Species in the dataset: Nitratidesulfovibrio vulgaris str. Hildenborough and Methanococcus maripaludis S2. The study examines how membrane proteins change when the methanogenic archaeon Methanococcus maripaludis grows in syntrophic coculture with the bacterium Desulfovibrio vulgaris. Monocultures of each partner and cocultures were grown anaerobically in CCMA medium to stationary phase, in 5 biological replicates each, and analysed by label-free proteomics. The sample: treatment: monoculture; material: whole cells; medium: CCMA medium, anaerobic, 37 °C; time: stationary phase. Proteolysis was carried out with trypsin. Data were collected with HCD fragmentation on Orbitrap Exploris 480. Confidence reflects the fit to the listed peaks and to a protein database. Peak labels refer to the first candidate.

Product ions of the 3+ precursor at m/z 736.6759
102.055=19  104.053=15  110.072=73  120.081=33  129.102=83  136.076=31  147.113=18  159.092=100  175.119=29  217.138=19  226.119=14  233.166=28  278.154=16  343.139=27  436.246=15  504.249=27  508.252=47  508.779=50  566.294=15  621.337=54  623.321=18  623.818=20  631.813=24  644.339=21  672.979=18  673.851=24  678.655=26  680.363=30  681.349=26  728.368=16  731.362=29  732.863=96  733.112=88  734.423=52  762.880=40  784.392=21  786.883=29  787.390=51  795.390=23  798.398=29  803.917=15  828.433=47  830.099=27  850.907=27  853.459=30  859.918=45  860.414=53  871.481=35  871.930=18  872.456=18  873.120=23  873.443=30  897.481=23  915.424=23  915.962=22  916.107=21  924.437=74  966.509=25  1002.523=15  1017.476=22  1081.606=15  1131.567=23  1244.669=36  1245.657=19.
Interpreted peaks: 175.12 -> y1 +R, 226.12 -> y3²⁺ +FE, 508.25 -> y4 +G, 621.34 -> y5 +L, 734.42 -> y6 +L, 871.48 -> y7 +H, 436.25 -> y7²⁺, 1002.52 -> y8 +M, 1131.57 -> y9 +E, 673.85 -> y11²⁺ +SK, 731.36 -> y12²⁺ +D, 795.39 -> y13²⁺ +Q, 859.92 -> y14²⁺ +E, 924.44 -> y15²⁺ +E, 1017.48 -> y16²⁺ +W, 678.66 -> y16³⁺, 786.88 -> y13-NH3²⁺, 850.91 -> y14-H2O²⁺, 915.42 -> y15-H2O²⁺, 343.14 -> b3-H2O, 102.06 -> Imm-E, 104.05 -> Imm-M, 110.07 -> Imm-H, 120.08 -> Imm-F, 159.09 -> Imm-W, 787.39 -> y13-NH3²⁺ 13C, 860.41 -> y14²⁺ 13C
Best match: SSWEEQDSKEMHLLGFER, confident, 99%
Mods: none; Molecular formula: C95H142N26O33S; Calculated monoisotopic mass: 2206.9953 Da; Precursor mass error: +4.8 ppm; Intensity explained: 47%; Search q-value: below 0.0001; Taxon: Methanococcus maripaludis